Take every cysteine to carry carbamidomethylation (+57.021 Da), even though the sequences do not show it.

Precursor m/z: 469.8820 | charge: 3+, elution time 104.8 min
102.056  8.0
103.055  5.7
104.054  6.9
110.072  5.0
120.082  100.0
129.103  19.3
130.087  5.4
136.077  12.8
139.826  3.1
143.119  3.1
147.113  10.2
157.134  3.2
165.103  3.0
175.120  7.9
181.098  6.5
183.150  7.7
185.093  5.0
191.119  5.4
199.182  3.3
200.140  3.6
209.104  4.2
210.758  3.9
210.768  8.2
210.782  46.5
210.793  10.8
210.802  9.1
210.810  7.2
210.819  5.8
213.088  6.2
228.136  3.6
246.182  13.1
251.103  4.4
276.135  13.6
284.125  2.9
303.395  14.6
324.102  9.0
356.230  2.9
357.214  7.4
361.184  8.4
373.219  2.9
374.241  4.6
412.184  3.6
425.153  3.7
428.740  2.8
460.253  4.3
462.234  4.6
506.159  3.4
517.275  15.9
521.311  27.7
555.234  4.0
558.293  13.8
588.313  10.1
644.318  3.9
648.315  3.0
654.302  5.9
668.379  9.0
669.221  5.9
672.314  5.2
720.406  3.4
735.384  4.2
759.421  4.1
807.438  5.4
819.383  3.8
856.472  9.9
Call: YCTEDAFFQVK
Confidence: 0.99
Other contenders: none
Modifications: only the fixed ones
Formula: C64H90N14O20S
Calculated mass: 1406.6177 Da
Cleavages seen: 8 of 10
Protein match: Delta(3,5)-Delta(2,4)-dienoyl-CoA isomerase, mitochondrial (Dmel\CG9577, Q9W5W8)
Residues: 172-182
Taxon: Drosophila melanogaster
Residues whose order the peaks leave open: Y1-C2, E4-D5
Identified fragments: 147.11: y1, 246.18: y2, 374.24: y3, 521.31: y4, 668.38: y5, 324.10: b2, 425.15: b3, 669.22: b5, 129.10: y1-H2O, 130.09: y1-NH3, 356.23: y3-H2O, 357.21: y3-NH3, 506.16: internal CTED, 102.06: imm(E), 120.08: imm(F), 136.08: imm(Y)

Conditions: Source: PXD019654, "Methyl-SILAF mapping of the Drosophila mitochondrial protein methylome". organism=Drosophila melanogaster. For digestion, trypsin was used. Method used for fragmentation: HCD.